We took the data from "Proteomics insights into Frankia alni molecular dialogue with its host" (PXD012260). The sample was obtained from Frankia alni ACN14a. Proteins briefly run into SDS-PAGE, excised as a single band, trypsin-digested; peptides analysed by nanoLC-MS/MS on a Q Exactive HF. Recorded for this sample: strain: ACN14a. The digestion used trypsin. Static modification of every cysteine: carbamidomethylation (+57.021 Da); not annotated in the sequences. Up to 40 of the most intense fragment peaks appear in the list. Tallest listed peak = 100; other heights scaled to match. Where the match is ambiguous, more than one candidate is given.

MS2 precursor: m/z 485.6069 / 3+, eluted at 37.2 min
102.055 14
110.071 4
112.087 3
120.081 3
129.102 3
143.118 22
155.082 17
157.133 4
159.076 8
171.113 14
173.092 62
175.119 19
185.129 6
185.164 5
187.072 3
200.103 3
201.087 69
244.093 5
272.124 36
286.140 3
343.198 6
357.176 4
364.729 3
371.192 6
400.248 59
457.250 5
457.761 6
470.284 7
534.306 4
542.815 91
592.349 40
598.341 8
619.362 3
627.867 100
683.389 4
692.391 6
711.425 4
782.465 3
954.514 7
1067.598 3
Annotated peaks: 102.055 (imm. E), 112.087 (imm. R-NH3), 143.118 (internal AV-CO), 157.133 (internal AL-CO), 159.076 (internal DA-CO), 171.113 (internal AV), 173.092 (a2), 175.119 (y1), 185.129 (internal AL), 187.072 (internal DA), 201.087 (b2), 244.093 (internal GDA), 272.124 (b3), 286.140 (internal LGD), 343.198 (a4), 357.176 (internal LGDA), 364.729 (y6(2+)), 371.192 (b4), 400.248 (y7(2+)), 457.761 (y8(2+)), 470.284 (y4-NH3), 534.306 (y10-NH3(2+)), 542.815 (y10(2+)), 592.349 (y11(2+)), 598.341 (y5-NH3), 627.867 (y12(2+)), 683.389 (y13-H2O(2+)), 692.391 (y13(2+)), 711.425 (y6-NH3), 782.465 (y7-NH3), 954.514 (y9-NH3), 1067.598 (y10-NH3)
Assignment: AEAVLGDALQGVRR 0.99
PTMs: none
Calculated mass: 1453.8001 Da
Matched intensity: 94%
Backbone bonds with an ion: 8 of 13
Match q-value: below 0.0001
Organism: Frankia alni
Observed mass: 1453.799 Da